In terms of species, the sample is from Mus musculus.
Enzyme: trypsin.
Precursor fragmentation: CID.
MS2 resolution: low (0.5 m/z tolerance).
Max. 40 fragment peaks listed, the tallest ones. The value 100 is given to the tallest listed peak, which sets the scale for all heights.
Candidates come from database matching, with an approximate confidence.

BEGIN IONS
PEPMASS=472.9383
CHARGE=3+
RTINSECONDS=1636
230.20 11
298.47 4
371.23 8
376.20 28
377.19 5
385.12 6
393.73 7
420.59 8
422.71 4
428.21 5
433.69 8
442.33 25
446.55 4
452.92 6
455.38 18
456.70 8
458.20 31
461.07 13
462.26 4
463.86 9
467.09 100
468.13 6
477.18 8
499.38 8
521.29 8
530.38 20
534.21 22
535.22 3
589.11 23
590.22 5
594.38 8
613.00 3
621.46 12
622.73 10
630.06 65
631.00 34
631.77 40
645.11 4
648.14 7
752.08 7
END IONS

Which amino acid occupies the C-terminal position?
Lysine, K.

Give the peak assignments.
- 376.20: y1
- 377.19: y1 13C
- 385.12: b4^2+
- 442.33: b5^2+
- 467.09: prec-H2O^3+
- 477.18: y2
- 521.29: b7^2+
- 534.21: y3
- 535.22: y3 13C
- 589.11: b3-NH3
- 590.22: b3-NH3 13C
- 648.14: y4

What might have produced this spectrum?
{"[TMT6plex]-RGYYNGTK[TMT6plex]": "secure"}

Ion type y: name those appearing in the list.
y1, y2, y3 and y4.

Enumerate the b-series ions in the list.
b4, b5 and b7.

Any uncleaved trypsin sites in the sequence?
1, located after R1.